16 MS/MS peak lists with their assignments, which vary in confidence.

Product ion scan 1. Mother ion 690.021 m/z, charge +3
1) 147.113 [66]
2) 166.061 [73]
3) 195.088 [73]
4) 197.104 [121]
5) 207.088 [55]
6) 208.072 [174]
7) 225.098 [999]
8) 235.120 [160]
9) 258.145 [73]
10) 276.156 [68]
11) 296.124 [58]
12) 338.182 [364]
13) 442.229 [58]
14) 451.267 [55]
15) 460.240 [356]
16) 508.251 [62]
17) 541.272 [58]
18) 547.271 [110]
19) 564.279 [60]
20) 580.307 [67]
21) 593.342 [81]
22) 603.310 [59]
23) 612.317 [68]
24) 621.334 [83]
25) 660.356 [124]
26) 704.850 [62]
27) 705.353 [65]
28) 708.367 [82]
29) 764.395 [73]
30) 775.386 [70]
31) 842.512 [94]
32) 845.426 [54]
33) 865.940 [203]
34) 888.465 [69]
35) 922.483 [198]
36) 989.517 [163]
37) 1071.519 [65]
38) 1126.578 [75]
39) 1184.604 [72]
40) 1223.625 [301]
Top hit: SHILEQHPHTLDLSPSEK, secure, 99%
Elemental formula: C90H142N26O30
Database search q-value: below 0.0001
Precursor neutral mass: 2067.041 Da
Annotation: 225.098 b2 | 338.182 b3 | 460.240 y4 | 1223.625 y11 | 865.940 y15++ | 922.483 y16++ | 989.517 y9 | 235.120 internal-HP | 660.356 y6 | 197.104 a2 | 547.271 y5 | 708.367 b6 | 1126.578 y10 | 258.145 y2-H2O | 775.386 y7 | 888.465 y8 | 612.317 y11++ | 276.156 y2 | 580.307 b5 | 147.113 y1 | 705.353 b12++ isotope | 704.850 b12++ | 508.251 internal-LEQH | 564.279 internal-PHTLD | 603.310 y11-H2O++ | 442.229 y4-H2O | 451.267 b4 | 207.088 b2-H2O | 845.426 b7

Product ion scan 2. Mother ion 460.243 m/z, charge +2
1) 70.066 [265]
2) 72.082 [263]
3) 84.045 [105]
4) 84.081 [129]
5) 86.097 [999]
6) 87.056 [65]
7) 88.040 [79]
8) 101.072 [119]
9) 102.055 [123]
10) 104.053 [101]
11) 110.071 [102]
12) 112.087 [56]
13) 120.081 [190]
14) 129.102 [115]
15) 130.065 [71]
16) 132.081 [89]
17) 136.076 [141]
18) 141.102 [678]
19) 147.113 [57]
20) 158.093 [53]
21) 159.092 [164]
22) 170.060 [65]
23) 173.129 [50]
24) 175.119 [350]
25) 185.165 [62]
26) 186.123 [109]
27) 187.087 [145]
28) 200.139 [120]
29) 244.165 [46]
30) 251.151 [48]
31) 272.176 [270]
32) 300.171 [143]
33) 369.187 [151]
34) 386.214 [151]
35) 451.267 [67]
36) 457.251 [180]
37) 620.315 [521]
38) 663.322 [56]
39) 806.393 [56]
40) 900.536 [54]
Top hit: LWYAPNR, secure, 99%
Elemental formula: C44H62N12O10
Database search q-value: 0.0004
Precursor neutral mass: 918.471 Da
Annotation: 86.097 L/I immonium | 620.315 y5 | 175.119 y1 | 272.176 a2 | 70.066 P immonium | 457.251 y4 | 159.092 W immonium | 386.214 y3 | 369.187 y3-NH3 | 300.171 b2 | 136.076 Y immonium | 87.056 N immonium | 112.087 R-NH3 immonium | 806.393 y6 | 158.093 y1-NH3

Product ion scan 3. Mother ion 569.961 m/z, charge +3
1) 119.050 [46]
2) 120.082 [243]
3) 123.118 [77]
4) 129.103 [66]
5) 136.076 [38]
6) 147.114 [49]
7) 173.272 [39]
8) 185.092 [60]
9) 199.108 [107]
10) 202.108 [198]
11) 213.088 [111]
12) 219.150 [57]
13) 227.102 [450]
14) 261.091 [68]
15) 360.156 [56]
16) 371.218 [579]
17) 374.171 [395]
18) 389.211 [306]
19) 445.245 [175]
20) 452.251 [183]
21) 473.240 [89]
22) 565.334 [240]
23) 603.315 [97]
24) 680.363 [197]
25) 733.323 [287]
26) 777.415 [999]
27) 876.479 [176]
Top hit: EMVPEFVVPDLTGFK, secure, 99%
Elemental formula: C80H122N16O23S
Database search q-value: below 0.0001
Precursor neutral mass: 1706.861 Da
Annotation: 777.415 y7 | 227.102 internal-PE | 374.171 internal-PEF | 389.211 y7++ | 733.323 b6 | 120.082 F immonium | 565.334 y5 | 680.363 y6 | 452.251 y4 | 876.479 y8 | 213.088 internal-PD | 199.108 internal-PE-CO | 473.240 internal-VPEF | 261.091 b2 | 129.103 y1-H2O | 185.092 internal-PD-CO | 360.156 b3 | 147.114 y1

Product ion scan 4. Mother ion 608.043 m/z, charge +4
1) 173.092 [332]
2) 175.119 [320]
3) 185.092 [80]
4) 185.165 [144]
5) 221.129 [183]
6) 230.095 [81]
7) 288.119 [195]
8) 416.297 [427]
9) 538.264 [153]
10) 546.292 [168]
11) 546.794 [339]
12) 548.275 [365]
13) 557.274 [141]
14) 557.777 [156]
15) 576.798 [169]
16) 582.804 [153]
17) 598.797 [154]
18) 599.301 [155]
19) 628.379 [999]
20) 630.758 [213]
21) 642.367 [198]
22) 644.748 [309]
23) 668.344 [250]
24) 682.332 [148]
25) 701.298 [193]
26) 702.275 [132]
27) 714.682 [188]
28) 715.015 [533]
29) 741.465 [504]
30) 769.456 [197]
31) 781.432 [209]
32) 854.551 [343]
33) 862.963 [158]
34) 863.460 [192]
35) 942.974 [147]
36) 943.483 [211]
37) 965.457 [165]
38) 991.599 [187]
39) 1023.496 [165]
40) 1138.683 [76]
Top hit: TADPC(cam)C(cam)YGHTQFHLLPDKLR, secure, 99%
Elemental formula: C106H161N31O31S2
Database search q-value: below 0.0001
Precursor neutral mass: 2428.143 Da
Annotation: 628.379 y5 | 741.465 y6 | 416.297 y3 | 854.551 y7 | 173.092 b2 | 175.119 y1 | 943.483 y15++ isotope | 781.432 y13++ | 288.119 b3 | 863.460 y14++ isotope | 714.682 y17+++ | 991.599 y8 | 862.963 y14++ | 682.332 y16+++ | 942.974 y15++ | 1138.683 y9

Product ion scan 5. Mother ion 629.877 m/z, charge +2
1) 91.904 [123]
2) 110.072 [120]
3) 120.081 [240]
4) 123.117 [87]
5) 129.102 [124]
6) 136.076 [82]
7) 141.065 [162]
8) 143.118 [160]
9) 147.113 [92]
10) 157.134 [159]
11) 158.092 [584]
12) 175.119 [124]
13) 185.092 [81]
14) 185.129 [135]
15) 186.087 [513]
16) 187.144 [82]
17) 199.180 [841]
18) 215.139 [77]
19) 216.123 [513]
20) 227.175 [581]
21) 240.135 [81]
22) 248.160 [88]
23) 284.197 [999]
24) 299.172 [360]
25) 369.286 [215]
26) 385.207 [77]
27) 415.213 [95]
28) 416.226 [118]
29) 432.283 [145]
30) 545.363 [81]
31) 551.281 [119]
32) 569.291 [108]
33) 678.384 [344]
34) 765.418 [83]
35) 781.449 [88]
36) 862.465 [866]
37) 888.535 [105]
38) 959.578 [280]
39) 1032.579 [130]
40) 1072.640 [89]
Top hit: IIGIPSPSSLFK, secure, 99%
Elemental formula: C60H99N13O16
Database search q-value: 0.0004
Precursor neutral mass: 1257.739 Da
Annotation: 284.197 b3 | 862.465 y8 | 199.180 a2 | 227.175 b2 | 678.384 y6 | 120.081 F immonium | 1032.579 y10 | 129.102 y1-H2O | 569.291 internal-PSPSSL | 147.113 y1 | 765.418 y7 | 185.092 internal-PS | 385.207 internal-PSSL

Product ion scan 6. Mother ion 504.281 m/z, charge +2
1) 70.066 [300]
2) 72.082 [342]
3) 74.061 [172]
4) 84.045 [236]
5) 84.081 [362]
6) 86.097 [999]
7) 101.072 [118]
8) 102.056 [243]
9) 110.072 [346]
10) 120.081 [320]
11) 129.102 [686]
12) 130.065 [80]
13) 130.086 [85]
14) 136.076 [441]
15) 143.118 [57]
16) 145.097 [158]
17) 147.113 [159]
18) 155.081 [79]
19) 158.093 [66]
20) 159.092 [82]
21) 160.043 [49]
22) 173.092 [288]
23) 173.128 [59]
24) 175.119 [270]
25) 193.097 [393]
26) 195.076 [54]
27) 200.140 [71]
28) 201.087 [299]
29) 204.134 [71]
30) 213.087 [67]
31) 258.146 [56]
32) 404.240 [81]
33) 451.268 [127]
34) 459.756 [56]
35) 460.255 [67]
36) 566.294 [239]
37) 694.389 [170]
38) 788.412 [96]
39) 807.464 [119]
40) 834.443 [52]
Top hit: AELKDYLR, secure, 99%
Elemental formula: C45H74N12O14
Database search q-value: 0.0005
Precursor neutral mass: 1006.547 Da
Annotation: 86.097 L/I immonium | 136.076 Y immonium | 84.081 K-NH3 immonium | 201.087 b2 | 173.092 a2 | 175.119 y1 | 102.056 E immonium | 566.294 y4 | 84.045 E-H2O immonium | 694.389 y5 | 451.268 y3 | 404.240 y6++ | 158.093 y1-NH3 | 459.756 y7-H2O++

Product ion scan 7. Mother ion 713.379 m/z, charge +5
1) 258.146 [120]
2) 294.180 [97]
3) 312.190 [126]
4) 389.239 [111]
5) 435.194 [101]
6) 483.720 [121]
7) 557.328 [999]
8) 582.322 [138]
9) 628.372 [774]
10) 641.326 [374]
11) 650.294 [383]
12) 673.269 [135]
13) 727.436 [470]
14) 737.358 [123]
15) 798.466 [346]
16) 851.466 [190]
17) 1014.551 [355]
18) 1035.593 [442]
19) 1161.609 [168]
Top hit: LKPYVSYLAPESEETPLTAAQLFSEAVAPAIEK, probable, 90%
Elemental formula: C164H256N36O52
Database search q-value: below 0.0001
Precursor neutral mass: 3561.859 Da
Annotation: 557.328 y5 | 628.372 y6 | 727.436 y7 | 1035.593 b9 | 1014.551 y10 | 798.466 y8 | 851.466 b7 | 1161.609 y11 | 582.322 internal-PLTAAQ | 673.269 internal-PESEET | 312.190 internal-TPL | 258.146 y2-H2O | 389.239 y3 | 294.180 internal-TPL-H2O

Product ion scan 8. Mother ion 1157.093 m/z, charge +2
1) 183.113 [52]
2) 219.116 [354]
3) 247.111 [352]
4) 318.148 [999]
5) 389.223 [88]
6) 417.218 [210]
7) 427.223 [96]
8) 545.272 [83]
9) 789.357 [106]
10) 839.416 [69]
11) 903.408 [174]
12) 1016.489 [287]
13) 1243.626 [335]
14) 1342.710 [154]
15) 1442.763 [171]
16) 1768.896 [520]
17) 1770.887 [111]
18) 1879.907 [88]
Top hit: M(ox)VAVQPTEVVNILNC(cam)FTFSK, probable, 90%
Elemental formula: C103H165N25O31S2
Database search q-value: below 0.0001
Precursor neutral mass: 2312.171 Da
Annotation: 318.148 b3 | 1768.896 y15 | 219.116 a2 | 247.111 b2 | 1243.626 y10 | 1016.489 y8 | 417.218 b4 | 903.408 y7 | 789.357 y6 | 427.223 internal-PTEV | 389.223 a4 | 1879.907 y16-NH3 | 545.272 b5 | 183.113 b2-CH4SO

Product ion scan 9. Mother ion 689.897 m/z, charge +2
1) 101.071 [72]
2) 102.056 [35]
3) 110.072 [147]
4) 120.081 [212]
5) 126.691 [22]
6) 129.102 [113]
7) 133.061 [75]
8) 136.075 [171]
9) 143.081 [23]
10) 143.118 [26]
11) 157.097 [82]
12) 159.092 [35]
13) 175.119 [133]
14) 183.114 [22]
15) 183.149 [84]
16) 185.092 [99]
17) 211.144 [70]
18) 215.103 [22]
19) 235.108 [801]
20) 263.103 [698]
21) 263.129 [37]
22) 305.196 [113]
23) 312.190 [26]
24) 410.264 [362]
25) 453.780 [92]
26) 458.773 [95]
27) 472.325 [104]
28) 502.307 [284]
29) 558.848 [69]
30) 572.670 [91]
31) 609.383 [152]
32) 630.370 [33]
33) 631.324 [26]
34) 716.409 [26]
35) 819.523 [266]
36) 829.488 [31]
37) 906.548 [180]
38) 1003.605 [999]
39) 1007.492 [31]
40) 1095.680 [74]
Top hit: DFLPSPLHALLR, secure, 99%
Elemental formula: C65H103N17O16
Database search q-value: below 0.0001
Precursor neutral mass: 1377.779 Da
Annotation: 1003.605 y9 | 235.108 a2 | 263.103 b2 | 410.264 y7++ | 502.307 y9++ | 819.523 y7 | 120.081 F immonium | 906.548 y8 | 609.383 y5 | 110.072 H immonium | 175.119 y1 | 472.325 y4 | 185.092 internal-PS | 453.780 y8++ | 183.149 internal-LP-CO | 157.097 internal-PS-CO | 211.144 internal-LP | 558.848 y10++

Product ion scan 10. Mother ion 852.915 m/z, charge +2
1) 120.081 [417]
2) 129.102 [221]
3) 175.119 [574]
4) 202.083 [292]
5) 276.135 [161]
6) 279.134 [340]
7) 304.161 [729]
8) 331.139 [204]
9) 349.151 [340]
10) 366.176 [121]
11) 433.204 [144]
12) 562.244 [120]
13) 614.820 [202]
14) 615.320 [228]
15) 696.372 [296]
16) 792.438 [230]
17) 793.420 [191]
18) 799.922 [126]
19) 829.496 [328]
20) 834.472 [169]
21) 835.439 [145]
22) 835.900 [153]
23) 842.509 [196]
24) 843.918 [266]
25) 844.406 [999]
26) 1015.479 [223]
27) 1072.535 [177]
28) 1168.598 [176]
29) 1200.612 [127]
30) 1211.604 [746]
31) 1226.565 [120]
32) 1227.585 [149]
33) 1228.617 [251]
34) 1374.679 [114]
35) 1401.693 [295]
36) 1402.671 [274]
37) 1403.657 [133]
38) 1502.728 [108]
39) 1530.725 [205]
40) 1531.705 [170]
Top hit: NSFQPVNSLREEER, probable, 90%
Elemental formula: C71H113N23O26
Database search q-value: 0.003
Precursor neutral mass: 1703.815 Da
Annotation: 844.406 parent-NH3++ | 1211.604 y10-NH3 | 304.161 y2 | 175.119 y1 | 120.081 F immonium | 349.151 b3 | 1401.693 b12 | 202.083 b2 | 843.918 parent-H2O++ | 1228.617 y10 | 615.320 y10++ isotope | 1015.479 y8-NH3 | 1530.725 b13 | 331.139 b3-H2O | 614.820 y10++ | 276.135 internal-FQ | 433.204 y3 | 562.244 y4 | 1502.728 a13

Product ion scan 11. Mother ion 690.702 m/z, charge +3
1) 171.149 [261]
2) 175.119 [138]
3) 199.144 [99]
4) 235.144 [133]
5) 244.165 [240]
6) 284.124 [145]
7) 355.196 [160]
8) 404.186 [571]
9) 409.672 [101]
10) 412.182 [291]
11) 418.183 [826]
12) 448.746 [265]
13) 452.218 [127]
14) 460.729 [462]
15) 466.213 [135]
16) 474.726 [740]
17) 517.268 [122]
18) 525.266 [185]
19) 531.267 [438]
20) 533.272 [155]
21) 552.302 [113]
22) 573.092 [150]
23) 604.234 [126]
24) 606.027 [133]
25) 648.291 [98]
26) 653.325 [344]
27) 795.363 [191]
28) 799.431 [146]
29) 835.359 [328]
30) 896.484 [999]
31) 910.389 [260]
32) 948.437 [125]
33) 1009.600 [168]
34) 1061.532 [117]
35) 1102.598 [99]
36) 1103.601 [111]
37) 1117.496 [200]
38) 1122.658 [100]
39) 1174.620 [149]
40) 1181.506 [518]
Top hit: GNGHFQGHLLLPGEQIQPK, probable, 90%
Elemental formula: C93H144N28O26
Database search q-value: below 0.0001
Precursor neutral mass: 2069.084 Da
Annotation: 896.484 y8 | 418.183 b8++ | 474.726 b9++ | 531.267 b10++ | 653.325 internal-PGEQIQ | 835.359 b8 | 412.182 internal-PGEQ | 448.746 y8++ | 244.165 y2 | 525.266 internal-PGEQI | 355.196 y3-NH3 | 1174.620 b11 | 799.431 y7 | 284.124 internal-PGE | 466.213 b9-NH3++ | 948.437 b9 | 1061.532 b10 | 409.672 b8-NH3++ | 1122.658 y10

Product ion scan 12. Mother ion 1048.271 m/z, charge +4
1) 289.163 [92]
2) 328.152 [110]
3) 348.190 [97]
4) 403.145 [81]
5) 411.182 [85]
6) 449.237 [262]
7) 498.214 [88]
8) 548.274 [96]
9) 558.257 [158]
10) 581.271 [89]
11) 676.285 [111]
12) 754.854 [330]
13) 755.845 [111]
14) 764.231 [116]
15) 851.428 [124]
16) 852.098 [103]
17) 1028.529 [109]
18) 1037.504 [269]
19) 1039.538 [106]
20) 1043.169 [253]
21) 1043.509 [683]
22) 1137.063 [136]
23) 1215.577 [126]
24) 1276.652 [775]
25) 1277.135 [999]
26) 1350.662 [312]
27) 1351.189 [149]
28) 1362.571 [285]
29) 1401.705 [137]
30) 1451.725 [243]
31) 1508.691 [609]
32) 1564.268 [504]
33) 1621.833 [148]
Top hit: VTTFVSEDALPETTFPALASFKDTIPQTSEQKEYENR, uncertain, 60%
Precursor neutral mass: 4189.055 Da
Annotation: 1276.652 y22++ | 1043.509 y27+++ isotope | 1508.691 y12 | 1564.268 y27++ | 754.854 y12++ | 449.237 b4 | 1043.169 y27+++ | 851.428 y22+++ | 328.152 internal-PET | 348.190 internal-TFV | 289.163 y2 | 581.271 y4 | 403.145 internal-SEDA

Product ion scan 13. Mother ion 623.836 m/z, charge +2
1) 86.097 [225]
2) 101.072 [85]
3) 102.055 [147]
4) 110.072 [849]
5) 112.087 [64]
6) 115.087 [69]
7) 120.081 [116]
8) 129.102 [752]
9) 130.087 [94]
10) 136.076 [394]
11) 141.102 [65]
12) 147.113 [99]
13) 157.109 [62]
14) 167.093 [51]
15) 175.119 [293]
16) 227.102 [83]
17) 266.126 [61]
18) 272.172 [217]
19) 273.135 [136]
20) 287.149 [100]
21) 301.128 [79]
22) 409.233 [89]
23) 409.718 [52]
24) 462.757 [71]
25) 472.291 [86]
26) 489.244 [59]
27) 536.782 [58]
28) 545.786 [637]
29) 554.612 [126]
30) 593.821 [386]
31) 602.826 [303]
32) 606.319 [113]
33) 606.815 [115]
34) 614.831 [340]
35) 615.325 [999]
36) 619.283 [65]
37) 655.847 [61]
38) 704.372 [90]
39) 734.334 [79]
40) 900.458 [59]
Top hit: FREGERPSLR, probable, 90%
Elemental formula: C53H87N19O16
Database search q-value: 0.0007
Precursor neutral mass: 1245.657 Da
Annotation: 615.325 parent-NH3++ | 614.831 parent-H2O++ | 175.119 y1 | 86.097 L/I immonium | 102.055 E immonium | 120.081 F immonium | 287.149 b2-NH3 | 472.291 y4 | 619.283 b5 | 112.087 R-NH3 immonium | 157.109 y1-H2O | 536.782 b9++

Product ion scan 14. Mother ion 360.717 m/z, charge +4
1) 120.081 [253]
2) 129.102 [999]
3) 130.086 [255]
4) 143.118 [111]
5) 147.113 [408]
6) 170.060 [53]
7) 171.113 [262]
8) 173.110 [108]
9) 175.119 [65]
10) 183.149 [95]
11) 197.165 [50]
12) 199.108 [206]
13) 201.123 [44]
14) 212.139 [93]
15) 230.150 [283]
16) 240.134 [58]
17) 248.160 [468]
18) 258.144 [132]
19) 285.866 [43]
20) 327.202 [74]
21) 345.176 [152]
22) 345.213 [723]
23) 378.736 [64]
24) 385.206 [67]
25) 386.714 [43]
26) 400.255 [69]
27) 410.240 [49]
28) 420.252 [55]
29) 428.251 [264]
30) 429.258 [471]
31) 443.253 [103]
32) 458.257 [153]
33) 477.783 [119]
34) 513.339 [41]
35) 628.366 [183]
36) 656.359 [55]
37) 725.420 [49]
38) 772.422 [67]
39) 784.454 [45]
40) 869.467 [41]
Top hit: TKDIKEGIPLPTK, secure, 99%
Elemental formula: C65H114N16O20
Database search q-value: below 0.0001
Precursor neutral mass: 1438.839 Da
Annotation: 129.102 y1-H2O | 345.213 y3 | 248.160 y2 | 147.113 y1 | 230.150 b2 | 428.251 internal-IKEG | 171.113 internal-GI | 130.086 y1-NH3 | 199.108 internal-PT | 458.257 b4 | 345.176 b3 | 258.144 b7+++ | 143.118 internal-GI-CO | 173.110 y3++ | 443.253 b8++ | 212.139 b2-H2O | 327.202 y3-H2O | 772.422 b7 | 386.714 b7++

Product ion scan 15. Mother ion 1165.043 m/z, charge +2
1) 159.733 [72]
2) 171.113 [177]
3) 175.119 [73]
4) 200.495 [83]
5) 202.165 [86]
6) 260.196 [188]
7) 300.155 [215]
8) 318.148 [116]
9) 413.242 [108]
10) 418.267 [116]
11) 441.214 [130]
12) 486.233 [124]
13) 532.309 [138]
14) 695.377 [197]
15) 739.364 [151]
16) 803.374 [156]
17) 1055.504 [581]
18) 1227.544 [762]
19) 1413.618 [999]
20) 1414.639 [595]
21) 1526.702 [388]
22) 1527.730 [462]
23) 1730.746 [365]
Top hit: GLEWLGM(ox)IWGDGSTDYNSALK, secure, 99%
Elemental formula: C104H153N25O34S
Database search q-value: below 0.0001
Precursor neutral mass: 2328.071 Da
Annotation: 1413.618 y13 | 1227.544 y12 | 1055.504 y10 | 1526.702 y14 | 1730.746 y16 | 300.155 b3 | 695.377 y6 | 260.196 y2 | 171.113 b2 | 803.374 b7 | 532.309 y5 | 486.233 b4 | 418.267 y4 | 318.148 internal-LGM(ox)

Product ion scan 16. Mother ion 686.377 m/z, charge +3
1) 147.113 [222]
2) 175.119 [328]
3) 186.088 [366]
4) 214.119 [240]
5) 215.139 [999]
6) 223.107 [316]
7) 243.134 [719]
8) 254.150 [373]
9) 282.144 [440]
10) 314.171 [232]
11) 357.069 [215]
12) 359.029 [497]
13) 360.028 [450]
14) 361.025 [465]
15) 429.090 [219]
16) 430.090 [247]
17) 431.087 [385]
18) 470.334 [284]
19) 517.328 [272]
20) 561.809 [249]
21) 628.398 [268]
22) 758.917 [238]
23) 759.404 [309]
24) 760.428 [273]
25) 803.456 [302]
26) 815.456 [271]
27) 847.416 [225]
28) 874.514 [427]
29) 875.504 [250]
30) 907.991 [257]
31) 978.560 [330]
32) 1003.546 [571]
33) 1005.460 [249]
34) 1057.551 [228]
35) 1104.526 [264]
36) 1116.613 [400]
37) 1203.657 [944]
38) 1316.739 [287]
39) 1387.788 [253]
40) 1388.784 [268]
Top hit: LEGQLEALSLEASQALKEK, secure, 99%
Elemental formula: C89H153N23O32
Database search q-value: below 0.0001
Precursor neutral mass: 2056.109 Da
Annotation: 215.139 a2 | 1203.657 y11 | 243.134 b2 | 1003.546 y9 | 282.144 b3-H2O | 874.514 y8 | 1116.613 y10 | 186.088 internal-GQ | 803.456 y7 | 1316.739 y12 | 517.328 y4 | 815.456 y15++ | 1388.784 y13 isotope | 907.991 y17++ | 1387.788 y13 | 758.917 y14++ | 314.171 internal-LEA | 147.113 y1

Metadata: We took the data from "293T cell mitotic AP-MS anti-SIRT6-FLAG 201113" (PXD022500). The sample under study is from Homo sapiens. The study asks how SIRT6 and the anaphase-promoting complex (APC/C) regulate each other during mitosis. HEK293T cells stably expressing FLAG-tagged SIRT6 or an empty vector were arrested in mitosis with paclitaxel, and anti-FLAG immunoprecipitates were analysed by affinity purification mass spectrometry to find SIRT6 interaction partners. Recorded for this sample: strain: HEK293T; material: cells; treatment: paclitaxel (mitotic arrest); time: mitosis; medium: DMEM with 10% fetal bovine serum; extract: anti-FLAG immunoprecipitation, in-gel digest. Digested with trypsin. Instrument used: Q Exactive HF. Fragmentation used: HCD.